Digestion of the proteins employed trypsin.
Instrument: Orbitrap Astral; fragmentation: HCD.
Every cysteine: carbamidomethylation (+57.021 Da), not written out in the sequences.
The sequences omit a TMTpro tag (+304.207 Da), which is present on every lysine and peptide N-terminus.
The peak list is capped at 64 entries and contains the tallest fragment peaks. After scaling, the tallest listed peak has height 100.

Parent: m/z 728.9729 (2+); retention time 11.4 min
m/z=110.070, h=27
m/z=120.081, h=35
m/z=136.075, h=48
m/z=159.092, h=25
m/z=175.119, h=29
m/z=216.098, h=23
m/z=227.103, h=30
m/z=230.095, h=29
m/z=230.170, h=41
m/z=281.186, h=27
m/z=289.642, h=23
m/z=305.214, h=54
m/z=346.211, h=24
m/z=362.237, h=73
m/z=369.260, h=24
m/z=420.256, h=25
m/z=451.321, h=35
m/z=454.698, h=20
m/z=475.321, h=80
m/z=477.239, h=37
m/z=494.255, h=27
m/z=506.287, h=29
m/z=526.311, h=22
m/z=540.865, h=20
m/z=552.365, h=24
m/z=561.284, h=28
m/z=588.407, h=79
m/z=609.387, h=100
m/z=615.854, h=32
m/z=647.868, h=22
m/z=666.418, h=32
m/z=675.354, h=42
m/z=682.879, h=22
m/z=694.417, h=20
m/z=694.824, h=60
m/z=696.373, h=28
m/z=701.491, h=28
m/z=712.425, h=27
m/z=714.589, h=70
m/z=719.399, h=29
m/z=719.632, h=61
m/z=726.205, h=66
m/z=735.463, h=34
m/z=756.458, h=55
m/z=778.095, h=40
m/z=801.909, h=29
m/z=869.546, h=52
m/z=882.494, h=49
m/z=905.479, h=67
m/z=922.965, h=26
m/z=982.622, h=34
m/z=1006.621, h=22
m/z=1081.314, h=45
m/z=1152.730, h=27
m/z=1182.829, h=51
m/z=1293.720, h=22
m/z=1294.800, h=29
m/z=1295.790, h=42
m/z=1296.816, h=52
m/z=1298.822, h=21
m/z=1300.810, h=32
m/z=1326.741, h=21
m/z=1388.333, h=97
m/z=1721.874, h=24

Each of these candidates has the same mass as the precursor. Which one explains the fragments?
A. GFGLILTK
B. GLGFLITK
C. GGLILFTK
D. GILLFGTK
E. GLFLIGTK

D fits best. Matched b and y ions: 4 for A, 6 for B, 4 for C, 11 for D and 8 for E.

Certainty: 99%
Fragment ions: 120.081 F immonium | 305.214 tag ion | 362.237 b1 | 451.321 y1 | 475.321 b2 | 552.365 y2 | 588.407 b3 | 609.387 y3 | 701.491 b4 | 756.458 y4 | 869.546 y5 | 982.622 y6 | 1006.621 b7